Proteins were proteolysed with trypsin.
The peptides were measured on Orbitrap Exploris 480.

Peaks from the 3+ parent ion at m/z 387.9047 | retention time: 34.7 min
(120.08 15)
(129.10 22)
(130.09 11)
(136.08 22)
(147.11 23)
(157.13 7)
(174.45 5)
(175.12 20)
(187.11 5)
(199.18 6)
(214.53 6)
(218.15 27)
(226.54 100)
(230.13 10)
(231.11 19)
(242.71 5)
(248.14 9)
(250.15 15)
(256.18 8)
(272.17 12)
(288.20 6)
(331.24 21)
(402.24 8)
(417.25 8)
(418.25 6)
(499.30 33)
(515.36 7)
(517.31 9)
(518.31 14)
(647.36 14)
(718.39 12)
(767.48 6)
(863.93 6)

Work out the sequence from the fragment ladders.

From precursor m/z 387.9047 and charge 3+, the neutral mass comes to 1160.692 Da.

Starting from water plus a proton (19.018), the y series reads from the C-terminus:
y1 147.11: +128.09 = K
y2 218.15: +71.04 = A
y3 331.24: +113.09 = L/I
y5 515.36: +184.12 = a mass that would fit A + L/I
Step from the final y ion to the whole peptide (MH+): 646.34 = residues left unassigned

b series (read from the N-terminus; start 1.007, a proton):
b2 256.18: +255.17 = a mass that would fit R + V
b4 518.31: +262.13 = a mass that would fit V + Y
b5 647.36: +129.05 = E
b6 718.39: +71.03 = A

Between the cleavages of b 718.39 and y 331.24, by the precursor mass: 113.08 = L/I

That gives (255.17 Da)(262.13 Da)EALLAK; these steps do not settle the rest. Any L could be I.

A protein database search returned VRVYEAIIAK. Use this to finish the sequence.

VR accounts for the 255.17 gap (calc. 255.170).
VY accounts for the 262.13 gap (calc. 262.132).
Whole peptide: calculated 1160.692 Da, measured 1160.692.

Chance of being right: 0.99
Fragment ions:
120.08 b2-NH3(2+)
129.10 y1-H2O
130.09 y1-NH3
136.08 imm. Y
147.11 y1
218.15 y2
256.18 b2
331.24 y3
499.30 b9-H2O(2+)
515.36 y5
518.31 b4
647.36 b5
718.39 b6